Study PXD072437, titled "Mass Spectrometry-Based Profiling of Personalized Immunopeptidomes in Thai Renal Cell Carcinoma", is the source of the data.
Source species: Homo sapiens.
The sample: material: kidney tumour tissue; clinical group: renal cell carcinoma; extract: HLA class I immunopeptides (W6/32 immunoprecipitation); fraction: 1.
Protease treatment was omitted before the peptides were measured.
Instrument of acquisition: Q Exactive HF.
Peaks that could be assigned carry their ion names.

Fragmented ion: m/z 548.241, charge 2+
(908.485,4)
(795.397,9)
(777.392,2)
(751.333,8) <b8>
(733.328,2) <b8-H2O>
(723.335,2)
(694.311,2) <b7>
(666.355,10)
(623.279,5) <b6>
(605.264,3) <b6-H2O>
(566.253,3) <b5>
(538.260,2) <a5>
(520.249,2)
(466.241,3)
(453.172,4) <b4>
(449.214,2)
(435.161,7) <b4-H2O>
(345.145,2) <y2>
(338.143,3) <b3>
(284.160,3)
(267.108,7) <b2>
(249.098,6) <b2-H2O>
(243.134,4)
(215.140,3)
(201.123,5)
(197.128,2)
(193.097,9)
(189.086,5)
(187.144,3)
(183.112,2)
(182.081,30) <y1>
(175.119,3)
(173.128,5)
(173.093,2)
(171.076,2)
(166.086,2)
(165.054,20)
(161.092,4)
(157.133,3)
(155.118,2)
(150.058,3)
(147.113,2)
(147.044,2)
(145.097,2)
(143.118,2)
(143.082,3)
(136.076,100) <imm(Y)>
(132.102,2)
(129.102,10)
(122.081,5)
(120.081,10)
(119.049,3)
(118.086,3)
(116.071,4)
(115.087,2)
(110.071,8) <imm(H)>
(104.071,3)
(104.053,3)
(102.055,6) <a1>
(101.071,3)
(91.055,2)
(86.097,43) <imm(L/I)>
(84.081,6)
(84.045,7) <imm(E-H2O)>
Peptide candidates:
1. EHADLGAGYY: confident, 99%
Mods: none
Calculated monoisotopic mass: 1094.4669 Da
Explained intensity: 58%
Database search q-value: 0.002
Protein match: Signal-induced proliferation-associated protein 1 (SIPA1, Q96FS4)
Organism: Homo sapiens
Order not shown by the fragments: E1-H2